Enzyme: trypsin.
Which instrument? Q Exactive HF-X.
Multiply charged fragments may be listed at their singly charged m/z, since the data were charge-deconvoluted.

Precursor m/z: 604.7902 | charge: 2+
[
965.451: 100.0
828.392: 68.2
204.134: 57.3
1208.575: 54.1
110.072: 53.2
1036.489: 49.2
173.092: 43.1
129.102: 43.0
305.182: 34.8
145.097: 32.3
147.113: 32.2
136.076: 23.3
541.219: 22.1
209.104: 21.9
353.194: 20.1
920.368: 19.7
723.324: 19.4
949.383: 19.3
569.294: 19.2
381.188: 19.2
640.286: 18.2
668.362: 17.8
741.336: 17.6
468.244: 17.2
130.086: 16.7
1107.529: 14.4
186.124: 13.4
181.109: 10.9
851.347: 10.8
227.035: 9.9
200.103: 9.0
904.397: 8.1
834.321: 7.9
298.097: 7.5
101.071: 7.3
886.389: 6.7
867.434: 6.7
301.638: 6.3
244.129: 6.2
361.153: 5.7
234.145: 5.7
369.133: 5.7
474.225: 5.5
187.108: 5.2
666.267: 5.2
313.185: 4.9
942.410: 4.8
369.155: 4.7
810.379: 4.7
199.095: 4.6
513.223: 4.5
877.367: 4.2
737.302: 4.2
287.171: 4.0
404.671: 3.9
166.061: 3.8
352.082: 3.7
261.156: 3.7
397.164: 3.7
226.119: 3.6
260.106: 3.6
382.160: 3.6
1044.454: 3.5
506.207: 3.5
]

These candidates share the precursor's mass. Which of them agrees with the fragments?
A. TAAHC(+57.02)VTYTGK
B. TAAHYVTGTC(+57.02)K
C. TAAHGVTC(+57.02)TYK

Option: A; peptide: TAAHC(+57.02)VTYTGK. Counting the matched b and y ions gives 17 for A, 8 for B and 8 for C.

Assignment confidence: high
Ion assignments:
y8 965.451
y7 828.392
y2 204.134
precursor 1208.575
imm. H 110.072
y9 1036.489
b2 173.092
y1-18 129.102
y3 305.182
a2 145.097
y1 147.113
imm. Y 136.076
b5 541.219
internal AH 209.104
a4 353.194
b7-18 723.324
y5 569.294
b4 381.188
b6 640.286
y6 668.362
b7 741.336
y4 468.244
y1-17 130.086
y10 1107.529
y2-18 186.124
internal AH-28 181.109
b8 904.397
internal HC(+57.02) 298.097
b8-18 886.389
b3 244.129
internal C(+57.02)VT 361.153
internal AHC(+57.02) 369.133
y8-18(2+) 474.225
y2-17 187.108
y7-18 810.379
a5 513.223
y3-18 287.171
internal HC(+57.02)V 397.164
b3-18 226.119
internal C(+57.02)V 260.106
b10-18 1044.454